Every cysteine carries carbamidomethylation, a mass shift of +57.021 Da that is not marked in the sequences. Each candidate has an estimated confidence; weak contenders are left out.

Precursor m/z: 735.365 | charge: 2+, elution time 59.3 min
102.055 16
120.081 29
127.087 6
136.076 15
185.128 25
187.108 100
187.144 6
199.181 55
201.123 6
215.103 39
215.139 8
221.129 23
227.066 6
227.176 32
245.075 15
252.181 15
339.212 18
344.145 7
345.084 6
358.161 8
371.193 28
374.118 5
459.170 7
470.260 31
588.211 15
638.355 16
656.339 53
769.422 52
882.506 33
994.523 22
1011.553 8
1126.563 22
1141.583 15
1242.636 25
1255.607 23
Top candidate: DVEDEILWVGER(+10)
Probability: 99%
Other candidates: none close
Modifications: a heavy SILAC label on R12
Chemical formula: C58[13C]6H98N12[15N]4O23
Monoisotopic mass: 1468.7073 Da
Matched intensity: 76%
Bond coverage: 9 of 11
Source protein: Spectrin beta chain, non-erythrocytic 1 (SPTBN1, Q01082)
Residues: 1493-1504
Observed mass: 1468.715 Da
Residues whose order the peaks leave open: D1-V2, G10-E11
Peak annotations: 187.108 [a2]; 199.181 [IL-CO internal]; 656.339 [y5]; 769.422 [y6]; 215.103 [b2]; 882.506 [y7]; 227.176 [IL internal]; 470.260 [y4]; 371.193 [y3]; 185.128 [y1]; 1255.607 [y10]; 1126.563 [y9]; 994.523 [y8-NH3]; 102.055 [imm E]; 588.211 [b5]; 245.075 [ED internal]; 1011.553 [y8]; 358.161 [DEI internal]; 459.170 [b4]; 344.145 [b3]; 227.066 [ED-H2O internal]; 374.118 [EDE internal]

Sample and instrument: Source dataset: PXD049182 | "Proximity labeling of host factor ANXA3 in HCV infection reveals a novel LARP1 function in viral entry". Conditions of this sample: organism: Homo sapiens; hepatitis C virus; strain: Huh7.5; material: cell lysate streptavidin pull-down; extract: biotinylated proteins, streptavidin enrichment, in-gel trypsin digest. Proteolysis: trypsin. Instrument: Q Exactive; fragmentation: HCD.